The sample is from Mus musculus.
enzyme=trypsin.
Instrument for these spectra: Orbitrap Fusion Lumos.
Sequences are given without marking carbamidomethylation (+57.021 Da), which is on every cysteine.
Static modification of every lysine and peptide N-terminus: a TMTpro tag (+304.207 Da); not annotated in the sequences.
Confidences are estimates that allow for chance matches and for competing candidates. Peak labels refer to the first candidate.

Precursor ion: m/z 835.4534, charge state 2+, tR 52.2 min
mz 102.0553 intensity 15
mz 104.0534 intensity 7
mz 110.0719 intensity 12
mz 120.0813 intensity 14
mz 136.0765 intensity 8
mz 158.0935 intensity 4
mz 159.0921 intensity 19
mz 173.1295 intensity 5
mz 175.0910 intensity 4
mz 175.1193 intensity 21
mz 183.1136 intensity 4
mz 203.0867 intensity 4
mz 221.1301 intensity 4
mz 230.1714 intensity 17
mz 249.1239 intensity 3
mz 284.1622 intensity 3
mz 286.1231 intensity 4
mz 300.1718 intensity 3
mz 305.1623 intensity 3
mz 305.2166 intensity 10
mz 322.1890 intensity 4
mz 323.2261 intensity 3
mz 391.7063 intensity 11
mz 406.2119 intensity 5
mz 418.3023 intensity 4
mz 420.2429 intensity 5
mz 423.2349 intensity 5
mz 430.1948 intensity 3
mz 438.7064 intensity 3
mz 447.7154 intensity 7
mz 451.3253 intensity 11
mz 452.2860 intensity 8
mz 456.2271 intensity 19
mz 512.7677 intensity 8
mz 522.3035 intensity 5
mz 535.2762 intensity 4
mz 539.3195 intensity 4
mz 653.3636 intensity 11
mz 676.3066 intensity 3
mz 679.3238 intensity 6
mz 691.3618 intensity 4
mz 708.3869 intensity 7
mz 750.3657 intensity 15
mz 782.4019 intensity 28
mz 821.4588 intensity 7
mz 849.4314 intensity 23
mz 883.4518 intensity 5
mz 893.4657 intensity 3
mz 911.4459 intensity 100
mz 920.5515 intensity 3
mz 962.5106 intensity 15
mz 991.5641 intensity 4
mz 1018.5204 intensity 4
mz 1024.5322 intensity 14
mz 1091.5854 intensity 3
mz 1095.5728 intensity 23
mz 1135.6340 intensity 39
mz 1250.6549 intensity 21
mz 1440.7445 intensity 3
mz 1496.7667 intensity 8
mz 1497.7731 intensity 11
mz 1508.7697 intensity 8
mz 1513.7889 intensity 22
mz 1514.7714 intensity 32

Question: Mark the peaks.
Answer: 175.1193 y1 +R, 322.1890 y2 +F, 423.2349 y3 +T, 522.3035 y4 +V, 708.3869 y5 +W, 821.4588 y6 +I, 920.5515 y7 +V, 991.5641 y8 +A, 1135.6340 y10 +GS, 1250.6549 y11 +D, 420.2429 b1 +D, 535.2762 b2 +D, 679.3238 b4 +GS, 750.3657 b5 +A, 849.4314 b6 +V, 962.5106 b7 +I, 158.0935 y1-NH3, 305.1623 y2-NH3, 406.2119 y3-NH3, 691.3618 y5-NH3, 120.0813 imm. F, 159.0921 imm. W, 305.2166 cleaved tag

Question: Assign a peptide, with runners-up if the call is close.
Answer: DDGSAVIWVTFR
Conf.: 99%
Could also be: -

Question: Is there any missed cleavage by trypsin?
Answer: The peptide contains none.

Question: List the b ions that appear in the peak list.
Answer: b1, b2, b4, b5, b6 and b7.

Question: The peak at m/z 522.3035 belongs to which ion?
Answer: That peak, m/z 522.3035, is y4: the last 4 residues (VTFR), charge 1+.